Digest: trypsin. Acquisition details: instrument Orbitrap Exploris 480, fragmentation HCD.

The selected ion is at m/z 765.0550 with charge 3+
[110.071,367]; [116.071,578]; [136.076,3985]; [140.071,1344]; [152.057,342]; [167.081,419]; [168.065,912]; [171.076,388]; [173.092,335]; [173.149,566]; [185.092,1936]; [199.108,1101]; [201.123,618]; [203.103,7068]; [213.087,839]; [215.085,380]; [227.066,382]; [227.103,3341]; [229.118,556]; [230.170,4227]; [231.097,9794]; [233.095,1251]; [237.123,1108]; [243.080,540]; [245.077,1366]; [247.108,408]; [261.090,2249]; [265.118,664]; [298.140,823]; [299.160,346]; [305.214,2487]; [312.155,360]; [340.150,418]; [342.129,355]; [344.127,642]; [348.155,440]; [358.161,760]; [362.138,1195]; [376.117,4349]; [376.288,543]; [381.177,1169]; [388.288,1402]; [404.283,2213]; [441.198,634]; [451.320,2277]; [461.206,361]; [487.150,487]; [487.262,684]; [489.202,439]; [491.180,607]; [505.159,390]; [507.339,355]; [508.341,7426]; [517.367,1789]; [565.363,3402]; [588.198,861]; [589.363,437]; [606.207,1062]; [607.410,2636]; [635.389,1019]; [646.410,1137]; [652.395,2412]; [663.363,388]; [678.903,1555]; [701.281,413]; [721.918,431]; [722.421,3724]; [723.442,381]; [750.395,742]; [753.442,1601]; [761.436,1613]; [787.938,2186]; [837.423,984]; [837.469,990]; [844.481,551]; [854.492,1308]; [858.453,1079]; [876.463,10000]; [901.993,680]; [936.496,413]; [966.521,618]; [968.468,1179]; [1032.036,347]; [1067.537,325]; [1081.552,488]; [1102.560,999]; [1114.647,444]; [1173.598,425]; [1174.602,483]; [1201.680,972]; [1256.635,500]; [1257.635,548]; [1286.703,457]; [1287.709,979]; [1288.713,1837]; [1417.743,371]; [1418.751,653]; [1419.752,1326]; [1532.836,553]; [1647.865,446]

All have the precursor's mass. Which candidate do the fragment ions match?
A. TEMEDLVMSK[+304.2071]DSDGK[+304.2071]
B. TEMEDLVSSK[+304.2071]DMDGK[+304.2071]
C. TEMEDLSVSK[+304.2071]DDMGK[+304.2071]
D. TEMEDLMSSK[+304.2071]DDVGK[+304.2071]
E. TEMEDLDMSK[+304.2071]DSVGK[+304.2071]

Option D: TEMEDLMSSK[+304.2071]DDVGK[+304.2071]. Looking at matched b and y ions, we get 11 for A, 11 for B, 11 for C, 16 for D and 12 for E.

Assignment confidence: very strong, 99%
Fragment annotation: 203.103 is a2; 213.087 is b2-H2O; 231.097 is b2; 305.214 is intact tag; 340.150 is int EDL-H2O; 344.127 is b3-H2O; 358.161 is int EDL; 362.138 is b3; 376.117 is int MED; 451.320 is y1; 489.202 is int MEDL; 491.180 is b4; 505.159 is int EMED; 508.341 is y2; 588.198 is b5-H2O; 606.207 is b5; 607.410 is y3; 635.389 is y6++; 663.363 is int K[+304.2071]DD; 678.903 is y7++; 701.281 is b6-H2O; 722.421 is y8++; 750.395 is int SK[+304.2071]DD; 787.938 is y9++; 837.469 is y5; 844.481 is y10++; 901.993 is y11++; 966.521 is y12++; 1032.036 is y13++